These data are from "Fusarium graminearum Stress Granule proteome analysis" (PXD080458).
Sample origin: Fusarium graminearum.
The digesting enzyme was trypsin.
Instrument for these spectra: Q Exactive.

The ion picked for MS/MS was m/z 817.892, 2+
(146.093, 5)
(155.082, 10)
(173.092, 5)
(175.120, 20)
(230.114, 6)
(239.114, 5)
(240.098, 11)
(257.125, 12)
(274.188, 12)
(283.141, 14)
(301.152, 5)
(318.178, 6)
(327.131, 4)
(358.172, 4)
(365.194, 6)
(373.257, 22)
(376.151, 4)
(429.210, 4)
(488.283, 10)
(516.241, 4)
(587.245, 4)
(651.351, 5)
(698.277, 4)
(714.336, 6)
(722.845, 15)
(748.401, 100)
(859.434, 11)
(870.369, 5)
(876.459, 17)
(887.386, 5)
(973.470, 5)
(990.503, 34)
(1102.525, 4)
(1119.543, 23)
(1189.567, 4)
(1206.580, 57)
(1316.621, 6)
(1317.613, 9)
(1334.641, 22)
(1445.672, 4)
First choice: ATQQSENQPYDVVR, near certain
Modified residues: none | Chemical formula: C68H107N21O26 | Explained intensity: 89% | Bonds covered: 12 of 13 | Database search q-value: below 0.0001 | From protein: Fimbrin (FUG_LOCUS179162, A0A4U9EHN7) | Protein positions: 44-57 | Order not fixed by the main ion series: A1-T2
Fragment matches:
(146.093, 5) unassigned
(155.082, 10) b2-H2O
(173.092, 5) b2
(175.120, 20) y1
(230.114, 6) int. TQ
(239.114, 5) unassigned
(240.098, 11) unassigned
(257.125, 12) int. QQ
(274.188, 12) y2
(283.141, 14) b3-H2O
(301.152, 5) b3
(318.178, 6) unassigned
(327.131, 4) unassigned
(358.172, 4) int. TQQ
(365.194, 6) unassigned
(373.257, 22) y3
(376.151, 4) int. PYD
(429.210, 4) b4
(488.283, 10) y4
(516.241, 4) b5
(587.245, 4) unassigned
(651.351, 5) y5
(698.277, 4) unassigned
(714.336, 6) unassigned
(722.845, 15) y12-H2O++
(748.401, 100) y6
(859.434, 11) y7-NH3
(870.369, 5) b8-NH3
(876.459, 17) y7
(887.386, 5) b8
(973.470, 5) y8-NH3
(990.503, 34) y8
(1102.525, 4) y9-NH3
(1119.543, 23) y9
(1189.567, 4) unassigned
(1206.580, 57) y10
(1316.621, 6) y11-H2O
(1317.613, 9) y11-NH3
(1334.641, 22) y11
(1445.672, 4) y12-NH3